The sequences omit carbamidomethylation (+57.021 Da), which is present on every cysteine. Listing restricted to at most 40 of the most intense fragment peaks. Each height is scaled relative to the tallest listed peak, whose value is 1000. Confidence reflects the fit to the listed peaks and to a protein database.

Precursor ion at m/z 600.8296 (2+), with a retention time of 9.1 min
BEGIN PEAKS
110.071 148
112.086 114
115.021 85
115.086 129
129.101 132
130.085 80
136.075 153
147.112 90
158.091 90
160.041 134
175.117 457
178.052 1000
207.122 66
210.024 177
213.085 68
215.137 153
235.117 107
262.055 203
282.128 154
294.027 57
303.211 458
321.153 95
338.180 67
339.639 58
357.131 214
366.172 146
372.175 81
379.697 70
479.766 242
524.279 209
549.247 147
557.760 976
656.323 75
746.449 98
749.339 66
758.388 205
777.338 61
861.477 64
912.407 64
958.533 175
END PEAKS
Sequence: LEPDSIKDKR
How sure: 0.99
Lower-ranked matches: none found
Molecular formula: C51H89N15O18
Precursor mass error: -5.3 ppm
Matched intensity: 27%
Bonds covered: 5 of 9
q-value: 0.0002
Protein match: Cytochrome bc1 complex Rieske iron-sulfur subunit (qcrA, Q9X807)
Order not shown by the fragments: L1-E2, S5-D8
Labelled peaks:
- 303.211: y2
- 175.117: y1
- 479.766: y8^2+
- 958.533: y8
- 215.137: a2
- 112.086: immonium R-NH3
- 746.449: y6
- 158.091: y1-NH3
- 656.323: int. PDSIKD
- 861.477: y7

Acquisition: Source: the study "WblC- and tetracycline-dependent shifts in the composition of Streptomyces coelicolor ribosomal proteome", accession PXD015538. Source organism: Streptomyces coelicolor A3(2). Sample conditions: strain: A3(2); material: 70S ribosome fraction; genotype: wild type; treatment: untreated. Proteolysis was carried out with trypsin. The measurements used Q Exactive as the mass spectrometer and HCD for fragmentation.